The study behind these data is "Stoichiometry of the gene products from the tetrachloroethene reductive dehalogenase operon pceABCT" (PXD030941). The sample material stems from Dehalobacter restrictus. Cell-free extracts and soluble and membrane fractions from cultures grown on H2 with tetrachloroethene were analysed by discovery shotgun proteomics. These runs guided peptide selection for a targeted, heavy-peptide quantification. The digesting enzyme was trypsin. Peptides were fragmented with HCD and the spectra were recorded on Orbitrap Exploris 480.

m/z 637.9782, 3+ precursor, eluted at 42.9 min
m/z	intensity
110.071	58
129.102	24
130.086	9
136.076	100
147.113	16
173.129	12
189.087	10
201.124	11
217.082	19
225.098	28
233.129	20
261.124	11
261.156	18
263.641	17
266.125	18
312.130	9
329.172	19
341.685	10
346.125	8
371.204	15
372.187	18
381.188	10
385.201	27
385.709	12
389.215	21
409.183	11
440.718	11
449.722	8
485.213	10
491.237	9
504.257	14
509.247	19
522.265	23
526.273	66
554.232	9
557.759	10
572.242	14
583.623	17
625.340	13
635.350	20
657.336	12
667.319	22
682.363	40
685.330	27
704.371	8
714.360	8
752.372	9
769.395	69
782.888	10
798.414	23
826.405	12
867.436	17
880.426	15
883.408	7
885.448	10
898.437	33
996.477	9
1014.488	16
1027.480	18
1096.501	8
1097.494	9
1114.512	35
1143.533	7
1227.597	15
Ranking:
  YPSHSILSEESGVHQNK (0.99)
PTMs: none
Backbone bonds with an ion: 16 of 16
From protein: Inositol-1-monophosphatase (GQ588_09685, A0A857DKG7)
Taxon: Dehalobacter restrictus
Neutral mass: 1910.913 Da
Stretches of unproven order: none
Marked peaks: {"H immonium": 110.071, "y1-H2O": 129.102, "y1-NH3": 130.086, "Y immonium": 136.076, "y1": 147.113, "internal SI-CO": 173.129, "internal SE-CO": 189.087, "internal SI": 201.124, "internal SE": 217.082, "internal SH": 225.098, "a2": 233.129, "b2": 261.124, "y2": 261.156, "y4++": 263.641, "internal HQ": 266.125, "internal SHS": 312.130, "y6++": 341.685, "internal SEE": 346.125, "y3-H2O": 371.204, "y3-NH3": 372.187, "internal SGVH": 381.188, "y7++": 385.201, "y3": 389.215, "internal PSHS": 409.183, "y8-H2O++": 440.718, "y8++": 449.722, "b4": 485.213, "y4-NH3": 509.247, "y14+++": 522.265, "y4": 526.273, "b5-H2O": 554.232, "y10++": 557.759, "b5": 572.242, "y16+++": 583.623, "y5": 625.340, "internal PSHSIL": 635.350, "a6": 657.336, "b6-H2O": 667.319, "y6": 682.363, "b6": 685.330, "y13++": 714.360, "y7-NH3": 752.372, "y7": 769.395, "y14++": 782.888, "b7": 798.414, "b8-H2O": 867.436, "y8-H2O": 880.426, "b16++": 883.408, "b8": 885.448, "y8": 898.437, "b9-H2O": 996.477, "b9": 1014.488, "y9": 1027.480, "y10-H2O": 1096.501, "y10-NH3": 1097.494, "y10": 1114.512, "b10": 1143.533, "y11": 1227.597}